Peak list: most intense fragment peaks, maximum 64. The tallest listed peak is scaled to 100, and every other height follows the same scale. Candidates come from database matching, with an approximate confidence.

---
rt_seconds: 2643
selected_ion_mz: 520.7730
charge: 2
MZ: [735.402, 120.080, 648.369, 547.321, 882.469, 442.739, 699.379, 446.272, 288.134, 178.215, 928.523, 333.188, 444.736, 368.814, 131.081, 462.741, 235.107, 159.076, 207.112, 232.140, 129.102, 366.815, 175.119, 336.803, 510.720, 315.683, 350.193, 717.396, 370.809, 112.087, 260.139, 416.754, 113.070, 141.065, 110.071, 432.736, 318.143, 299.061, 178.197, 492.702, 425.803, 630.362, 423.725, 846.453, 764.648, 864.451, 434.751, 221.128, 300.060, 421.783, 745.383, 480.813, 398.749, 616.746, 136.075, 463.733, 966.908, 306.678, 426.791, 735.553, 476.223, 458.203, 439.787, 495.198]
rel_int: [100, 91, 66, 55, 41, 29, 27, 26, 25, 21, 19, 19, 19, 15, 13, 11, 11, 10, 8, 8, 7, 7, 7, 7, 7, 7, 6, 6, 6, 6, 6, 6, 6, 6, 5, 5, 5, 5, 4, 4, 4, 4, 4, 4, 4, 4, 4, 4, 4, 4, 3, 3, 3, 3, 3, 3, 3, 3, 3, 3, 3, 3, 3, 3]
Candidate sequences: {"GTFSTTITGR": "confident"}
Formula: C44H73N13O16
Precursor mass error: +1.6 ppm
Bonds covered: 8 of 9
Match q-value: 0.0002
Ions assigned: immonium R-17 = 112.09, immonium F = 120.08, a_2 = 131.08, b_2-18 = 141.07, b_2 = 159.08, y_1 = 175.12, internal FS-28 = 207.11, y_2 = 232.14, internal FS = 235.11, b_3-18 = 288.13, y_6-18^2 = 315.68, y_3 = 333.19, y_8-18^2 = 432.74, y_4 = 446.27, y_5 = 547.32, y_6-18 = 630.36, y_6 = 648.37, y_7-18 = 717.40, y_7 = 735.40, y_8-18 = 864.45, y_8 = 882.47

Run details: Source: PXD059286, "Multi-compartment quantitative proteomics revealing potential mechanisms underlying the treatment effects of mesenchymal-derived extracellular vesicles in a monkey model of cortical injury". The sample was taken from Macaca mulatta. Sample conditions: material: depleted plasma; health: cortical injury of primary motor cortex; time: 14 days after injury (before second infusion). For digestion, trypsin was used. Data were collected with HCD fragmentation on Orbitrap Fusion Lumos.